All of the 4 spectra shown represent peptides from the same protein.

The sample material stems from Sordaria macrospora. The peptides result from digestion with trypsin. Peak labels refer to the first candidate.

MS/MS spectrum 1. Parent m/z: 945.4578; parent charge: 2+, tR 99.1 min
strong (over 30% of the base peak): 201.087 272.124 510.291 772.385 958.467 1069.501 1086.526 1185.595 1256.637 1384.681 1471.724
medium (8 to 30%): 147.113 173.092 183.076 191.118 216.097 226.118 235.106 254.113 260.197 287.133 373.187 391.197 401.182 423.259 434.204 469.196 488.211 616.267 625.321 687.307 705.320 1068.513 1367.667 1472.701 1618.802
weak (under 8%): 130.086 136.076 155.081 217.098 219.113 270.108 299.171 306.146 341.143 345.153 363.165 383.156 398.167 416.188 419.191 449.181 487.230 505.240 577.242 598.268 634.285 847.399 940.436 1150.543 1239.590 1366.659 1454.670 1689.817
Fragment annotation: y1-17 (130.086); imm. Y (136.076); y1 (147.113); a2 (173.092); b2-18 (183.076); int(AF-28) (191.118); b2 (201.087); int(SQ) (216.097); int(FS-18) (217.098); int(AF) (219.113); int(FS) (235.106); b3-18 (254.113); y2 (260.197); b3 (272.124); int(SQA) (287.133); int(QAV) (299.171); int(AFS) (306.146); int(FSQ) (363.165); a4 (391.197); b4-18 (401.182); b4 (419.191); y3 (423.259); int(AFSQ) (434.204); int(WFD) (449.181); b5-18 (488.211); y4 (510.291); int(QWFD) (577.242); b6-18 (616.267); y5 (625.321); b6 (634.285); b7-18 (687.307); b7 (705.320); y6 (772.385); y7 (958.467); y8-18 (1068.513); y8-17 (1069.501); y8 (1086.526); y9 (1185.595); y10 (1256.637); y11-17 (1367.667); y11 (1384.681); y12 (1471.724); y13 (1618.802); y14 (1689.817)
Putative peptide: EAAFSQAVQWFDSYLK
Confidence in the match: very high, 99%

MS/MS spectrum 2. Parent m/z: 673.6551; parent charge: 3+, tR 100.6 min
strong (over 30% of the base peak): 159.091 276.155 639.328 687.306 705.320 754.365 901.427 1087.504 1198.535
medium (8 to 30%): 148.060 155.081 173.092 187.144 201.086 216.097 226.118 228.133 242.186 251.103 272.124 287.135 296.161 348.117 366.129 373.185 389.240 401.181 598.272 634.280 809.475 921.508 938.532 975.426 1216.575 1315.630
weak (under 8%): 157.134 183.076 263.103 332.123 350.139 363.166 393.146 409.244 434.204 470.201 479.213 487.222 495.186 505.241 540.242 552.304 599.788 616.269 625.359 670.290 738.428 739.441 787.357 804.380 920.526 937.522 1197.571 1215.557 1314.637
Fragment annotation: y1 (148.060); imm. W (159.091); a2 (173.092); b2-18 (183.076); b2 (201.086); int(SQ) (216.097); int(VQ) (228.133); int(LK) (242.186); int(SY) (251.103); int(FD) (263.103); b3 (272.124); y2 (276.155); int(SQA) (287.135); int(DSY-18) (348.117); int(FSQ) (363.166); int(DSY) (366.129); y3 (389.240); b4-18 (401.181); int(AFSQ) (434.204); int(DSYL) (479.213); y4 (552.304); b6-18 (616.269); b6 (634.280); y5 (639.328); b7-18 (687.306); b7 (705.320); y6 (754.365); b8-17 (787.357); b8 (804.380); y7 (901.427); y8 (1087.504); y9-18 (1197.571); y9-17 (1198.535); y9 (1215.557); y10 (1314.637); y10 iso1 (1315.630)
Putative peptide: EAAFSQAVQWFDSYLKE
Confidence in the match: very high, 99%

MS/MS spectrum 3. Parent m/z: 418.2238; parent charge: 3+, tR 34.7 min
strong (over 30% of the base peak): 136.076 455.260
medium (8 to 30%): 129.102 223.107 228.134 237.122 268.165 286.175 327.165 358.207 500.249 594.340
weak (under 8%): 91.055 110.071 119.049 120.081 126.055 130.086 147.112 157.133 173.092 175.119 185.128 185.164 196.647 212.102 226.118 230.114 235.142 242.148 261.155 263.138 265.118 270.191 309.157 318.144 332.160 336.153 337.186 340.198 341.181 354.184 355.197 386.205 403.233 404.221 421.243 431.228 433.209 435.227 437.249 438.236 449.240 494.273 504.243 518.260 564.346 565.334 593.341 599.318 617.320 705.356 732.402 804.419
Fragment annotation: y1-18 (129.102); y1-17 (130.086); imm. Y (136.076); y1 (147.112); a2 (157.133); int(AT) (173.092); b2 (185.128); int(PN) (212.102); y4^2 (228.134); int(YV-28) (235.142); int(TY-28) (237.122); y2 (261.155); int(YV) (263.138); int(TY) (265.118); b3-18 (268.165); b3 (286.175); int(PPN) (309.157); int(ATY-18) (318.144); int(ATY) (336.153); y3-18 (340.198); y3-17 (341.181); y3 (358.207); a4 (421.243); b4-18 (431.228); y4-18 (437.249); y4-17 (438.236); b4 (449.240); y4 (455.260); y6 (705.356); y7 (804.419)
Putative peptide: IATYVSYPPNK
Confidence in the match: very high, 99%

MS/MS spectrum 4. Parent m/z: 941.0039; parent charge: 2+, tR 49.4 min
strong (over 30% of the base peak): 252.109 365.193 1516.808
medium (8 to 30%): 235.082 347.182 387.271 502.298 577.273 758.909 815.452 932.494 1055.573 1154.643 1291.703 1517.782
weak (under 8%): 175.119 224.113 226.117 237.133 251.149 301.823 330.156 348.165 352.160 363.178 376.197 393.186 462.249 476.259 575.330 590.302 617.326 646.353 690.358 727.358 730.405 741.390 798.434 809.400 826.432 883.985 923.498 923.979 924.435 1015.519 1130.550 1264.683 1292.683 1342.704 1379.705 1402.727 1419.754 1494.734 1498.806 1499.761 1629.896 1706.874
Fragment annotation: y1 (175.119); a2 (224.113); int(PQ) (226.117); b2-17 (235.082); int(HV) (237.133); int(HL) (251.149); b2 (252.109); b3-18 (347.182); b3-17 (348.165); int(HVD) (352.160); int(PQH) (363.178); b3 (365.193); y3 (387.271); b4 (462.249); int(HLPQ) (476.259); y4 (502.298); int(PQHVD) (577.273); b5 (590.302); y5 (617.326); y11^2 (646.353); b12^2 (690.358); b6 (727.358); y6 (730.405); y13^2 (758.909); a7 (798.434); b7-17 (809.400); y14^2 (815.452); b7 (826.432); y15^2 (883.985); b8-17 (924.435); prec-17^2 (932.494); y9 (1055.573); y10 (1154.643); b11 (1264.683); y11 (1291.703); b12 (1379.705); y12-17 (1402.727); y12 (1419.754); b13 (1494.734); y13-18 (1498.806); y13 (1516.808); y14 (1629.896); b15 (1706.874)
Putative peptide: NHLPQHVDPIIDDVIR
Confidence in the match: very high, 99%

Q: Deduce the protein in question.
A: Dienelactone hydrolase domain-containing protein (SMACR_09573, A0A8S8Z9P7).

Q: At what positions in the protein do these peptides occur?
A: IATYVSYPPNK (30-40), NHLPQHVDPIIDDVIR (101-116), EAAFSQAVQWFDSYLK (231-246), EAAFSQAVQWFDSYLKE (231-247).

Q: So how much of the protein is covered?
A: The coverage comes to 44 of 247 residues, or 18%.